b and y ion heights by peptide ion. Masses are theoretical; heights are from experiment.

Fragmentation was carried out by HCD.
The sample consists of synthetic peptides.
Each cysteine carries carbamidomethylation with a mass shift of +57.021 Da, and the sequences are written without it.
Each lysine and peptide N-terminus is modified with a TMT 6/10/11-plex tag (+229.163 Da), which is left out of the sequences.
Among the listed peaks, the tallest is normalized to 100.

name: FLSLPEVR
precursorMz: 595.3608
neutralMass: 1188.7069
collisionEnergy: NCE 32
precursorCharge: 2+
mz: [175.119,274.187,377.239,490.323,500.283,577.355,613.367,690.439,700.399,787.492,813.483,916.534,1015.603]
y: [28,100,17,13,7,17,4,42,13,1,18,78,10]
assignment: ["y1","y2","b1","b2","y4","b3","y5","b4","y6","b5","y7","b6","b7"]

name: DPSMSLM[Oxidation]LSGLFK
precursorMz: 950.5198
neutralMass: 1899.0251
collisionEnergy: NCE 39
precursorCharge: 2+
mz: [345.197,376.276,442.250,523.344,529.282,636.428,660.322,693.450,747.354,778.425,780.482,860.439,893.566,1040.601,1120.558,1240.717,1377.696,1555.843]
y: [100,41,5,26,12,6,12,22,18,1,24,13,14,2,1,1,1,1]
assignment: ["b1","y1","b2","y2","b3","y3","b4","y4","b5","y12^2","y5","b6","y6","y7","b8","y9","b11","y12"]

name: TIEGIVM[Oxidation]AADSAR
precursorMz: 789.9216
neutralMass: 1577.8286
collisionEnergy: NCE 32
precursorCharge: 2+
mz: [175.119,246.156,331.218,333.188,444.302,448.215,519.252,573.345,590.289,630.366,737.325,743.450,836.393,842.518,949.477,989.554,1006.499,1060.591,1131.628,1135.541,1246.655,1248.625,1333.687,1404.724]
y: [29,6,42,100,26,5,5,41,11,19,2,44,5,35,2,7,14,4,4,11,18,10,2,4]
assignment: ["y1","y2","b1","y3","b2","y4","y5","b3","y6","b4","y7","b5","y8","b6","y9","b7","y10","b8","b9","y11","b10","y12","b11","b12"]